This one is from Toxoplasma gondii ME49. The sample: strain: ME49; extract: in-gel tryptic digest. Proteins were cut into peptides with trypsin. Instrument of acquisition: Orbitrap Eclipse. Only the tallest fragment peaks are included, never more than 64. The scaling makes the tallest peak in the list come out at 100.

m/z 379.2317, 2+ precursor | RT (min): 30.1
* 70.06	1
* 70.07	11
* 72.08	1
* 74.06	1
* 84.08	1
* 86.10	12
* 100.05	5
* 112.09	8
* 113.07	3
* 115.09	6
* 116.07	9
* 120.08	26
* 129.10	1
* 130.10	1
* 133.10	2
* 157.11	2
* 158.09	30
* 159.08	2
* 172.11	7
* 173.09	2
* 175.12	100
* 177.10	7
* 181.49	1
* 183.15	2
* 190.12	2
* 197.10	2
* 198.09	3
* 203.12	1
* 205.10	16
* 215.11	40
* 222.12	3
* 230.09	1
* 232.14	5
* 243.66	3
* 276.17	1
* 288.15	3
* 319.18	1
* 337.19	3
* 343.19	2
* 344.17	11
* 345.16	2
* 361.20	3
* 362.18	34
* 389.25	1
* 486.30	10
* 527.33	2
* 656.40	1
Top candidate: TGLPLTR [very strong]
Mods: none | Elemental formula: C33H60N10O10 | Intensity explained: 47% | Stretches of unproven order: none
Assigned peaks: {"175.12": "y1", "158.09": "y1-NH3", "86.10": "immonium L/I", "70.07": "immonium P", "486.30": "y4", "112.09": "immonium R-NH3", "243.66": "y4++", "157.11": "y1-H2O", "159.08": "b2", "656.40": "y6", "74.06": "a1", "389.25": "y3", "276.17": "y2"}